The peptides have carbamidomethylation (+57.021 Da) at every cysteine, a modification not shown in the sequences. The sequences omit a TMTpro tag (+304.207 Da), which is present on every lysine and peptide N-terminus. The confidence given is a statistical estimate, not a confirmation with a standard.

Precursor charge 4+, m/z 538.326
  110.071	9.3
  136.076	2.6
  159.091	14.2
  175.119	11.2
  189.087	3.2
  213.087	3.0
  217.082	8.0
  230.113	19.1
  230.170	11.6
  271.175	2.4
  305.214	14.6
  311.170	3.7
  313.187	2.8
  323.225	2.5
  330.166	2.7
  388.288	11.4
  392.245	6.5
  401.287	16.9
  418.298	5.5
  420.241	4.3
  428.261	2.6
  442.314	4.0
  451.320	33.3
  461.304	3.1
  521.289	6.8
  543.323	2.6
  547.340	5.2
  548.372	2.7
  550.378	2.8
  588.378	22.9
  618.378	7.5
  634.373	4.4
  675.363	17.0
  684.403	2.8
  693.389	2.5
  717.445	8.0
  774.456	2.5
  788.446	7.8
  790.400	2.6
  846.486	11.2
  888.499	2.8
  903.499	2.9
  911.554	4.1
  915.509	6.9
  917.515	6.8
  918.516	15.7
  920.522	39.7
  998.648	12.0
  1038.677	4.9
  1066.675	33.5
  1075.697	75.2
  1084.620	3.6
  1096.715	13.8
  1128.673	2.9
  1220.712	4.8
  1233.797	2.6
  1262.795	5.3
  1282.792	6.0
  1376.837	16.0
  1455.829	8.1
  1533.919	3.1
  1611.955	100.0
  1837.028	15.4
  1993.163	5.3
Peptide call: DTIKPVNWHK
Reliability: 99%
PTMs: only the fixed ones
Elemental formula: C81[13C]21H163N19[15N]6O24
Calculated monoisotopic mass: 2149.2829 Da
Explained intensity: 27%
Source protein: Cell cycle control protein 50A (Tmem30a, Q8VEK0)
Protein positions: 231-240
Organism: Mus musculus
Precursor neutral mass: 2149.275 Da
Identified fragments: immonium H (110.07); immonium W (159.09); intact tag (305.21); internal-PVN (311.17); a1 (392.25); b1 (420.24); y1 (451.32); b2 (521.29); y2 (588.38); b3 (634.37); y3 (774.46); y4 (888.50); a4 (1038.68); b4 (1066.68); y6 (1084.62); b6 (1262.80); b7 (1376.84)

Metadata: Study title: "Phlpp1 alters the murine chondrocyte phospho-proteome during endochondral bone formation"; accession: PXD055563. Species sampled: Mus musculus. Sample conditions: material: chondrocytes; extract: total protein (unenriched); fraction: 04. Proteolytic enzyme: trypsin. Run on Orbitrap Fusion Lumos.